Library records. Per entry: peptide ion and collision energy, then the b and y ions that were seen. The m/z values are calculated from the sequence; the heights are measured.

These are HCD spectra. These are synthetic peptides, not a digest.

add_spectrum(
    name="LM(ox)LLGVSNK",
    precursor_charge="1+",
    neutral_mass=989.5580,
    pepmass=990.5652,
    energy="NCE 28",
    mz=[504.278, 374.211, 730.446, 348.188, 617.362, 643.385, 261.127, 447.256, 544.316, 261.156, 147.113],
    int=[100, 58, 56, 55, 40, 33, 32, 22, 17, 13, 13],
    ion=["y5", "b3", "y7", "y3", "y6", "b6", "b2", "y4", "b5", "y2", "y1"]
)

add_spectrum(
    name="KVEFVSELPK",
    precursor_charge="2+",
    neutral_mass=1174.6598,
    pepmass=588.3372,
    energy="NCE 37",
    mz=[244.166, 147.113, 819.425, 948.504, 357.250, 932.509, 573.324, 603.350, 672.393, 228.171, 1047.572, 504.282, 357.213, 690.382, 486.292],
    int=[100, 22, 14, 11, 11, 8, 8, 6, 5, 5, 4, 3, 3, 3, 1],
    ion=["y2", "y1", "b7", "y8", "y3", "b8", "y5", "b5", "y6", "b2", "y9", "b4", "b3", "b6", "y4"]
)

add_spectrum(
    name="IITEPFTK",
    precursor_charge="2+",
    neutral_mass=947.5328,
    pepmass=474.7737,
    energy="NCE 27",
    mz=[722.372, 492.282, 227.175, 835.456, 621.324, 248.160, 418.232, 328.223, 147.113, 395.229, 457.266, 361.690, 701.387, 246.644],
    int=[100, 41, 20, 16, 5, 4, 1, 1, 1, 1, 1, 1, 1, 1],
    ion=["y6", "y4", "b2", "y7", "y5", "y2", "y7^2+", "b3", "y1", "y3", "b4", "y6^2+", "b6", "y4^2+"]
)

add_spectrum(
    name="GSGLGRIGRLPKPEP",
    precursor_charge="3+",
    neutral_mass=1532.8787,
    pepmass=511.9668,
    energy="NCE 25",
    mz=[709.915, 116.071, 596.867, 342.166, 695.420, 427.751, 145.061, 645.394, 484.293, 245.113, 610.367, 680.398, 315.166],
    int=[100, 39, 19, 4, 4, 3, 3, 2, 1, 1, 1, 1, 1],
    ion=["b14^2+", "y1", "b12^2+", "y3", "y13^2+", "b9^2+", "b2", "b13^2+", "b10^2+", "y2", "y11^2+", "y6", "b4"]
)

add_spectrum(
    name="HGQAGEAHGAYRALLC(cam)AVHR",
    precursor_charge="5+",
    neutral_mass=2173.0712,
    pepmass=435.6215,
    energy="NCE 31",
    mz=[312.178, 508.605, 175.119, 511.595, 473.901, 411.246, 693.875, 482.283, 532.284, 564.939, 195.088, 580.247, 642.314, 651.284, 451.205, 323.146, 617.985, 462.919, 710.347, 594.306, 156.593, 394.183, 588.618, 755.398, 394.675, 206.127, 846.905, 629.846, 321.661, 766.889, 665.364],
    int=[100, 57, 52, 49, 48, 47, 46, 42, 34, 28, 26, 26, 26, 23, 19, 18, 18, 18, 18, 17, 13, 12, 11, 9, 9, 9, 7, 6, 6, 6, 5],
    ion=["y2", "y13^3+", "y1", "b15^3+", "b14^3+", "y3", "y12^2+", "y4", "y14^3+", "b16^3+", "b2", "b6", "y5", "b7", "b5", "b3", "y17^3+", "y12^3+", "b14^2+", "y16^3+", "y2^2+", "b4", "b17^3+", "y6", "b8^2+", "y3^2+", "b16^2+", "y10^2+", "y5^2+", "b15^2+", "y11^2+"]
)

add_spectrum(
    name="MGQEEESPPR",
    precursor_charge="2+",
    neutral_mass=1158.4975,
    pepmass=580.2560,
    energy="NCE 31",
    mz=[843.384, 714.342, 369.224, 456.257, 585.299, 1028.464, 317.128, 175.119, 446.170, 272.172, 189.069, 971.443, 486.225, 791.288],
    int=[100, 77, 73, 59, 56, 54, 34, 21, 14, 12, 10, 9, 8, 3],
    ion=["y7", "y6", "y3", "y4", "y5", "y9", "b3", "y1", "b4", "y2", "b2", "y8", "y8^2+", "b7"]
)

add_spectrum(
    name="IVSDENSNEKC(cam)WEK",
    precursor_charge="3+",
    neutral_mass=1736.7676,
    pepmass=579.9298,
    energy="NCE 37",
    mz=[622.265, 763.315, 213.160, 462.235, 1080.478, 147.113, 276.155, 597.764, 750.360, 662.285, 879.403, 993.446, 719.799, 1194.521, 540.743, 812.849],
    int=[100, 95, 67, 66, 57, 57, 47, 46, 45, 43, 40, 37, 29, 26, 23, 19],
    ion=["y4", "y12^2+", "b2", "y3", "y8", "y1", "y2", "y9^2+", "y5", "y10^2+", "y6", "y7", "y11^2+", "y9", "y8^2+", "y13^2+"]
)

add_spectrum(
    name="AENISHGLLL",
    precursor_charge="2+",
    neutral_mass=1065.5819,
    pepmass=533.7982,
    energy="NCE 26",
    mz=[822.410, 935.495, 866.509, 245.186, 132.102, 201.087, 639.382, 315.130, 709.326, 411.709, 752.466, 468.251, 552.350, 652.305, 428.214, 355.167, 995.552, 433.758, 498.280, 415.292, 515.246, 358.270],
    int=[100, 53, 47, 41, 39, 33, 23, 16, 14, 10, 9, 8, 4, 3, 3, 2, 2, 2, 2, 1, 1, 1],
    ion=["b8", "b9", "y8", "y2", "y1", "b2", "y6", "b3", "b7", "b8^2+", "y7", "b9^2+", "y5", "b6", "b4", "b7^2+", "y9", "y8^2+", "y9^2+", "y4", "b5", "y3"]
)

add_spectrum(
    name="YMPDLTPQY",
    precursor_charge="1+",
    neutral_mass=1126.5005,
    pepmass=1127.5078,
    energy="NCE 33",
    mz=[407.193, 508.240, 310.140, 833.404, 721.323, 295.111, 620.275, 964.444, 507.191, 946.434, 182.081],
    int=[100, 13, 11, 6, 6, 5, 3, 1, 1, 1, 1],
    ion=["y3", "y4", "y2", "y7", "b6", "b2", "b5", "y8", "b4", "b8", "y1"]
)

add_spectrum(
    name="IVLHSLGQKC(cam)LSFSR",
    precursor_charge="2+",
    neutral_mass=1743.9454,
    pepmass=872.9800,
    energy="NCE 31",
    mz=[710.362, 1282.657, 766.904, 1082.541, 1195.625, 213.160, 463.303, 550.335, 1419.716, 897.461, 641.832, 769.366, 816.438, 496.251, 1025.520, 663.419, 175.119, 609.336, 409.219, 720.440, 262.151, 1532.800, 848.499, 976.594, 326.244, 598.316, 1249.708, 541.774],
    int=[100, 93, 74, 68, 46, 40, 31, 28, 26, 21, 19, 19, 16, 15, 13, 12, 12, 8, 7, 7, 6, 6, 6, 5, 5, 2, 2, 2],
    ion=["y12^2+", "y11", "y13^2+", "y9", "y10", "b2", "b4", "b5", "y12", "y7", "y11^2+", "y6", "y14^2+", "y4", "y8", "b6", "y1", "y5", "y3", "b7", "y2", "y13", "b8", "b9", "b3", "y10^2+", "b11", "y9^2+"]
)

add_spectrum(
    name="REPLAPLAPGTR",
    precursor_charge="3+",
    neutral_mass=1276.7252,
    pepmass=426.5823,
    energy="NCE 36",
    mz=[567.325, 430.241, 501.278, 496.288, 614.362, 711.415, 215.624, 175.119, 333.188, 286.151, 383.204, 777.462, 332.692, 356.211, 276.167, 848.499, 284.166, 664.378],
    int=[100, 74, 41, 34, 22, 20, 18, 17, 17, 14, 10, 9, 3, 3, 1, 1, 1, 1],
    ion=["b5", "y4", "y5", "b4", "y6", "y7", "y4^2+", "y1", "y3", "b2", "b3", "b7", "b6^2+", "y7^2+", "y2", "b8", "b5^2+", "b6"]
)

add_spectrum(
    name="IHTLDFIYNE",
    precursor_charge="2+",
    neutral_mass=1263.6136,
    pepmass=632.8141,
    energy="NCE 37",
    mz=[251.150, 727.377, 580.309, 262.103, 352.198, 148.060, 840.461, 465.282, 425.167, 1003.525],
    int=[100, 98, 53, 50, 42, 36, 27, 9, 4, 2],
    ion=["b2", "b6", "b5", "y2", "b3", "y1", "b7", "b4", "y3", "b8"]
)

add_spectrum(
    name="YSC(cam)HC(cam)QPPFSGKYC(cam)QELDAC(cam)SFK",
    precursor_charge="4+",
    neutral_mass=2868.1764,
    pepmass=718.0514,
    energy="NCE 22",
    mz=[678.641, 836.281, 968.932, 969.435, 467.171, 418.644, 846.871, 1017.458, 920.406, 727.308, 840.392, 515.697, 803.355, 589.231, 612.281, 873.701, 646.290, 902.712, 677.271, 251.103, 632.747, 634.257, 541.244, 1015.403, 381.213, 411.133, 147.113],
    int=[100, 47, 43, 39, 23, 21, 18, 15, 14, 12, 8, 7, 7, 7, 5, 5, 4, 4, 4, 3, 2, 2, 2, 2, 2, 1, 1],
    ion=["y17^3+", "b6", "y16^2+", "y8", "b7^2+", "b6^2+", "y14^2+", "y17^2+", "y15^2+", "y6", "y7", "b8^2+", "y13^2+", "b9^2+", "y5", "y21^3+", "y16^3+", "y22^3+", "b16^3+", "b2", "b10^2+", "b15^3+", "y4", "b16^2+", "y3", "b3", "y1"]
)